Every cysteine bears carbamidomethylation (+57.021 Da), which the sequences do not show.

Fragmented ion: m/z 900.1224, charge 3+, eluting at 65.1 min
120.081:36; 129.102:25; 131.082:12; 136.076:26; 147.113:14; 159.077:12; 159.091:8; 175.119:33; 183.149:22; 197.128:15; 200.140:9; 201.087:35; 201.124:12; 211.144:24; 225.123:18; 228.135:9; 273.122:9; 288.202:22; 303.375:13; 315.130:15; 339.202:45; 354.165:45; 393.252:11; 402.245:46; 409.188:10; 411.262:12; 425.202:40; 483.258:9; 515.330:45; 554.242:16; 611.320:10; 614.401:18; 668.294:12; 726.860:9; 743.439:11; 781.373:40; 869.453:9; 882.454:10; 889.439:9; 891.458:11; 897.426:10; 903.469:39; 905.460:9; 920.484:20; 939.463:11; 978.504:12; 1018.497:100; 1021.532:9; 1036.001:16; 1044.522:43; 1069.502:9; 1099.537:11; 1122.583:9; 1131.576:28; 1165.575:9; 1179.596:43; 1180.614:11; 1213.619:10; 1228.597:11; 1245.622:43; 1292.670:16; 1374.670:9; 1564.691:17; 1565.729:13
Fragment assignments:
| m/z | ion |
|---|---|
| 120.08 | imm F |
| 131.08 | a2 |
| 159.08 | b2 |
| 273.12 | b3 |
| 409.19 | y7-H2O 2+ |
| 483.26 | b5 |
| 611.32 | b6 |
| 905.46 | b9-NH3 |
| 939.46 | y17 2+ |
| 1036.00 | y19-NH3 2+ |
| 1044.52 | y19 2+ |
| 1099.54 | y20-H2O 2+ |
| 1165.58 | b22-H2O 2+ |
| 1213.62 | y22 2+ |
| 1564.69 | y14 |
Peptide call: SANPLQPITVIGEGQETKEFHAAFN (90%)
Intensity explained: 17%
Bond coverage: 6 of 24
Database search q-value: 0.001

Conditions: Digestion of the proteins employed trypsin. Fragmentation technique: HCD.